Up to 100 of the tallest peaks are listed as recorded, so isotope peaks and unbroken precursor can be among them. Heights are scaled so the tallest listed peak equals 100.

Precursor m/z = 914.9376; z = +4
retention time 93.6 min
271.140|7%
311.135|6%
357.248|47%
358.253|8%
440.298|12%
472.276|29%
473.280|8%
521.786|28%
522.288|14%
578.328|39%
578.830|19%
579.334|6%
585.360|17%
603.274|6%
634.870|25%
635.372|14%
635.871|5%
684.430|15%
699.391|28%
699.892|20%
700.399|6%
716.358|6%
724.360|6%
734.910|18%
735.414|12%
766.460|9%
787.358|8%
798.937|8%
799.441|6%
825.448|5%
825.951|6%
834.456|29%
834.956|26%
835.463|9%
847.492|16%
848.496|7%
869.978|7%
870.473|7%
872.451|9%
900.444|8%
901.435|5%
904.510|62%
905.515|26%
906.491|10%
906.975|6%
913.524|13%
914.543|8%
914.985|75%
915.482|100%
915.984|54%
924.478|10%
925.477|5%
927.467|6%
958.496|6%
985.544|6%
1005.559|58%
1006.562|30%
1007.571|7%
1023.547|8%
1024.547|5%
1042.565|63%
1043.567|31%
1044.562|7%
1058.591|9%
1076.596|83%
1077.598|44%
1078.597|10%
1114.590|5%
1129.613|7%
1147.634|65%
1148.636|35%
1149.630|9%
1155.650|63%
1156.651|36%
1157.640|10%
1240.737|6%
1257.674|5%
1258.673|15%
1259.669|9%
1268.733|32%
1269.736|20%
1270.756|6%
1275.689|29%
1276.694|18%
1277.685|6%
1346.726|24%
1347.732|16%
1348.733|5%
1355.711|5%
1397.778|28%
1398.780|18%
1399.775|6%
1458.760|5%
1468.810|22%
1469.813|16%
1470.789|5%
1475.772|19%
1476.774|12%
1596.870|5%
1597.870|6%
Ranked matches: {"RTDEDAVLMDGLTESDTASVNENGLVTVADYISR": "about even, 60%"}
Measured neutral mass: 3655.721 Da
Fragment ions: 724.36: y6; 924.48: y8; 1023.55: y9; 787.36: b7; 900.44: b8; 872.45: a8; 925.48: y8 M+1; 1024.55: y9 M+1

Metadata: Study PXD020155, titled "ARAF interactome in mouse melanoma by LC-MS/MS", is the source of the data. Sample source (organism): Mus musculus. Sample conditions: strain: NRAS-mutated mouse melanoma cells; material: cultured melanoma cells; medium: HAM F-12 with 10% fetal bovine serum; extract: anti-ARAF immunoprecipitation, on-bead tryptic digest. The digestion used trypsin. How were the spectra acquired? On Q Exactive HF-X, using HCD.